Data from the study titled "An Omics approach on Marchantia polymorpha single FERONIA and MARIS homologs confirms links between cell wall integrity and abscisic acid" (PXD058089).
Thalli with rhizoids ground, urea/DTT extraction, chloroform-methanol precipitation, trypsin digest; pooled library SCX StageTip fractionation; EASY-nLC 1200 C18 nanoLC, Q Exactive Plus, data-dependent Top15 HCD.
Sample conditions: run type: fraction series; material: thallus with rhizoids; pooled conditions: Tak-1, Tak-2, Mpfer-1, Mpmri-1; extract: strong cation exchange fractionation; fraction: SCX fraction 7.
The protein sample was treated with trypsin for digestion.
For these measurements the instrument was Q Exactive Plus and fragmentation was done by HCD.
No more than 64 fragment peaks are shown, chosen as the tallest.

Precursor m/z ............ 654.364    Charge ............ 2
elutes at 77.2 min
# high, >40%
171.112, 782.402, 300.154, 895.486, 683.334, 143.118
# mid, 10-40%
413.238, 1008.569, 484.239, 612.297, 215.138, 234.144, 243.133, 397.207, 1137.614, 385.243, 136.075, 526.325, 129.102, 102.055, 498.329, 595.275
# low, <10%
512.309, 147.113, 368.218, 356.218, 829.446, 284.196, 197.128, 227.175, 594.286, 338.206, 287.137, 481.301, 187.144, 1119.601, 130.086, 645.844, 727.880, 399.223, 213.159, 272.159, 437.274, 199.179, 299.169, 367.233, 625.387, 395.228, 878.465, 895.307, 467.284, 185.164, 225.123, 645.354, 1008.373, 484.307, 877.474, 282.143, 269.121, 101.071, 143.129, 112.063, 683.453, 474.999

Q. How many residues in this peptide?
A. 12 amino acid residues.

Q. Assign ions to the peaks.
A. y1 +K (147.113); y2 +S (234.144); y3 +Y (397.207); y4 +S (484.239); y5 +Q (612.297); y6 +A (683.334); y7 +V (782.402); y8 +L (895.486); y9 +I (1008.569); y10 +E (1137.614); b2 +GL (171.112); b3 +E (300.154); b4 +I (413.238); b5 +L (526.325); b6 +V (625.387); y1-H2O (129.102); y1-NH3 (130.086); y5-H2O (594.286); y5-NH3 (595.275); y8-H2O (877.474); y8-NH3 (878.465); y10-H2O (1119.601); b3-H2O (282.143); b4-H2O (395.228); a2 (143.118); a3 (272.159); a4 (385.243); a5 (498.329); p-H2O++ (645.354); p-NH3++ (645.844); int LV-CO (185.164); int IL-CO (199.179); int LV (213.159); int LE-CO (215.138); int LE-H2O (225.123); int IL (227.175); int LE (243.133); int AQS-H2O (269.121); int LVA (284.196); int AQS (287.137); int VAQ (299.169); int LEI-H2O (338.206); int LEI (356.218); immonium Q (101.071); immonium E (102.055); immonium Y (136.075)

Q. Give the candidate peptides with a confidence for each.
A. GLEILVAQSYSK
How sure: secure, 99%